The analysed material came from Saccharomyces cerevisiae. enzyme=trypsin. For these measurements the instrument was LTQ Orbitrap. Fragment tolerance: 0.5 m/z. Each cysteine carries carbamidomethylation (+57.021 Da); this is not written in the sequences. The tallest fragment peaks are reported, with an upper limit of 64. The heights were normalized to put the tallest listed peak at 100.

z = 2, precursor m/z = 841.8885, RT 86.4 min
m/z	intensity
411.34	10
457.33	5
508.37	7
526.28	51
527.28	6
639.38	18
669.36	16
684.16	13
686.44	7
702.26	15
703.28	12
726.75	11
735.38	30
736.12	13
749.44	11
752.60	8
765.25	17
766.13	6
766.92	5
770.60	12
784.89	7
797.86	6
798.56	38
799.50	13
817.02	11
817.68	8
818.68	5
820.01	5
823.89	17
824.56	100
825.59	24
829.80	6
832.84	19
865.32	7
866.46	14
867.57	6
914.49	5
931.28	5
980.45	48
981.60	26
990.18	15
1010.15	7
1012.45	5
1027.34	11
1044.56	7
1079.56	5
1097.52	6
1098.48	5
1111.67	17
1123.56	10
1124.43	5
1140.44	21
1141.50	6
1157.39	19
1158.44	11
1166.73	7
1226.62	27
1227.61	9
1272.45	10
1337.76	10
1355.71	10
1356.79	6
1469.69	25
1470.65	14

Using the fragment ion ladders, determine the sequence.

The precursor sits at m/z 841.8885 with charge 2+, so the neutral mass is 1681.762 Da.

y ladder as read from the C-terminus, with water plus a proton (19.018) as the base:
y(n) 411.34: +392.32 = a gap, not read here
y(n) 526.28: +114.94 = D
y(n) 639.38: +113.10 = L/I
y(n) 752.60: +113.22 = L/I
y(n) 866.46: +113.86 = N
y(n) 980.45: +113.99 = N
y(n) 1111.67: +131.22 = M
y(n) 1226.62: +114.95 = D
y(n) 1355.71: +129.09 = E
y(n) 1469.69: +113.98 = N
Gap from the last y ion to MH+: 213.08 = possibly G + R, or N + V (order not shown)

The b series goes from the N-terminus, and its starting value is a proton (1.007):
b(n) 457.33: +456.32 = a gap, not read here
b(n) 703.28: +245.95 = possibly D + M, or F + V, or M(+15.99) + V (order not shown)
b(n) 931.28: +228.00 = possibly D + L/I, or E + V, or M + P, or N + N (order not shown)
b(n) 1044.56: +113.28 = L/I
b(n) 1272.45: +227.89 = possibly D + L/I, or E + V, or M + P, or N + N (order not shown)
How far from the last b ion to MH+ minus water? 392.31 = a gap, not read here

These singly charged ions give only part of the sequence: [gap 213.08]NEDMNNLLD[gap 392.32]. Each L may be isoleucine.

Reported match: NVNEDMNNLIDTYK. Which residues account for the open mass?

Gap 213.08 -> NV (213.111)
Gap 392.32 -> TYK (392.206)
The whole peptide comes to 1681.762 Da, against 1681.762 measured.

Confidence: firm
Peak annotations:
- 411.34: y3
- 457.33: b4
- 508.37: y4-H2O
- 526.28: y4
- 527.28: y4 iso1
- 639.38: y5
- 669.36: y11-H2O^2
- 703.28: b6
- 735.38: y6-NH3 or y12^2
- 752.60: y6
- 784.89: y13^2
- 832.84: prec-H2O^2
- 866.46: y7
- 867.57: y7 iso1
- 914.49: b8-NH3
- 931.28: b8
- 980.45: y8
- 981.60: y8 iso1
- 1044.56: b9
- 1111.67: y9
- 1140.44: b10-NH3
- 1141.50: b10-NH3 iso1
- 1226.62: y10
- 1227.61: y10 iso1
- 1272.45: b11
- 1355.71: y11
- 1356.79: y11 iso1
- 1469.69: y12
- 1470.65: y12 iso1